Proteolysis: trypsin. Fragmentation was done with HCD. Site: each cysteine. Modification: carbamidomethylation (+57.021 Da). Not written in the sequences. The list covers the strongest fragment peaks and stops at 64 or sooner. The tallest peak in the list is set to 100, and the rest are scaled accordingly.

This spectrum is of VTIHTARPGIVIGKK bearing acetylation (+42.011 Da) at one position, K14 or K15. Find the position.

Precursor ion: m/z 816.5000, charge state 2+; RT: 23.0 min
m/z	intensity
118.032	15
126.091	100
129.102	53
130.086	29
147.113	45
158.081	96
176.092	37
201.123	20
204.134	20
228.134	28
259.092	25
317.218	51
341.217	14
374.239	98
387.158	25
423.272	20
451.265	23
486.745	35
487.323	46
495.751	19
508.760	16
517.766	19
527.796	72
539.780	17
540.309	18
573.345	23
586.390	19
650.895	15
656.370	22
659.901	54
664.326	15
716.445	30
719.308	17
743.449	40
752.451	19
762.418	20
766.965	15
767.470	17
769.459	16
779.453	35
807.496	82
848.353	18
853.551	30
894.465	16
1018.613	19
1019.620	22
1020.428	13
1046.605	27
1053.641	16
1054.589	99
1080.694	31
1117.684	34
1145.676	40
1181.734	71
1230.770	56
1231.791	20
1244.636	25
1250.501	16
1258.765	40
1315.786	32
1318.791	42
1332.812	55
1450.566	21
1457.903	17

The modified residue is K14: VTIHTARPGIVIGK(+42.01)K. K14, not K15, is consistent with y(1) at 147.113 and b(14)^2 at 743.449.

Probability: 90%
Annotated peaks: 126.09 -> imm. K(ac)-NH3; 374.24 -> y(3); 807.50 -> precursor-H2O^2; 1181.73 -> y(11); 1230.77 -> a(12); 659.90 -> y(12)^2; 129.10 -> y(1)-H2O; 317.22 -> y(2); 487.32 -> y(4); 147.11 -> y(1); 1318.79 -> y(12); 1258.77 -> b(12); 1145.68 -> b(11); 743.45 -> b(14)^2; 779.45 -> b(7); 1117.68 -> a(11); 1315.79 -> b(13); 1080.69 -> y(10); 716.45 -> y(13)^2; 853.55 -> y(8); 130.09 -> y(1)-NH3; 228.13 -> int(GK(+42.01)); 1046.61 -> b(10); 451.27 -> b(4); 573.35 -> b(11)^2; 1019.62 -> a(10) 13C; 423.27 -> a(4); 201.12 -> b(2); 762.42 -> b(7)-NH3; 586.39 -> y(5); 1018.61 -> a(10); 767.47 -> y(14)^2 13C; 650.90 -> y(12)-H2O^2; 766.97 -> y(14)^2; 341.22 -> int(IGK(+42.01))